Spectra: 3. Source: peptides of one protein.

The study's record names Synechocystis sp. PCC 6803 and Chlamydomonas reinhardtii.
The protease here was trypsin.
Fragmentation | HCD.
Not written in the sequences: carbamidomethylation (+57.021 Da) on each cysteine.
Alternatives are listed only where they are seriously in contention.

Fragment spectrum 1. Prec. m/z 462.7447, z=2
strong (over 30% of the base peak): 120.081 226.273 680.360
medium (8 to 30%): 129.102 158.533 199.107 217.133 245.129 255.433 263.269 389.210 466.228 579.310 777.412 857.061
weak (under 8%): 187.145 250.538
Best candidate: FPTIGFDK, probability 0.99
Peak annotations: imm(F) = 120.08 | y1-H2O = 129.10 | int PT = 199.11 | a2 = 217.13 | b2 = 245.13 | y7²⁺ = 389.21 | y4 = 466.23 | y5 = 579.31 | y6 = 680.36 | y7 = 777.41

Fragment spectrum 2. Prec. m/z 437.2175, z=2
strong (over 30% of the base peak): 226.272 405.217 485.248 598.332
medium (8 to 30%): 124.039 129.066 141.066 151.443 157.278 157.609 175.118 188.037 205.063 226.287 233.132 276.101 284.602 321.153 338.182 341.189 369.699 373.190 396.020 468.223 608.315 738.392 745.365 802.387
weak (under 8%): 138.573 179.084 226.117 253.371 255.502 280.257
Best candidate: GAM(+15.99)IFYR, probability 0.99
Peak annotations: b2 = 129.07 | y1 = 175.12 | b3 = 276.10 | y2-NH3 = 321.15 | y2 = 338.18 | y5-CH4SO²⁺ = 341.19 | y5²⁺ = 373.19 | precursor-CH4SO²⁺ = 405.22 | y3-NH3 = 468.22 | y3 = 485.25 | y4 = 598.33 | y5 = 745.37

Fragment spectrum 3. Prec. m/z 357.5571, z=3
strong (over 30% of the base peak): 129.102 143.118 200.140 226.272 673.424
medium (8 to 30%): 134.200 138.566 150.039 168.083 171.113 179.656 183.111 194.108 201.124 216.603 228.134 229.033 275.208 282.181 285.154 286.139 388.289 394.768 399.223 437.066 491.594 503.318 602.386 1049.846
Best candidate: AVNIAVDLKK, probability 0.99
Peak annotations: y1-H2O = 129.10 | a2 = 143.12 | b2 = 171.11 | y2 = 275.21 | b3 = 285.15 | int AVD = 286.14 | y3 = 388.29 | int IAVD = 399.22 | y4 = 503.32 | y5 = 602.39 | y6 = 673.42

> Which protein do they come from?
Serine hydroxymethyltransferase (shmt, Q8W4V3, Chlamydomonas reinhardtii).

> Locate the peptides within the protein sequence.
GAMIFYR (299-305), AVNIAVDLKK (463-472), FPTIGFDK (506-513).

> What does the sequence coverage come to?
25 of 520 amino acid residues (5%).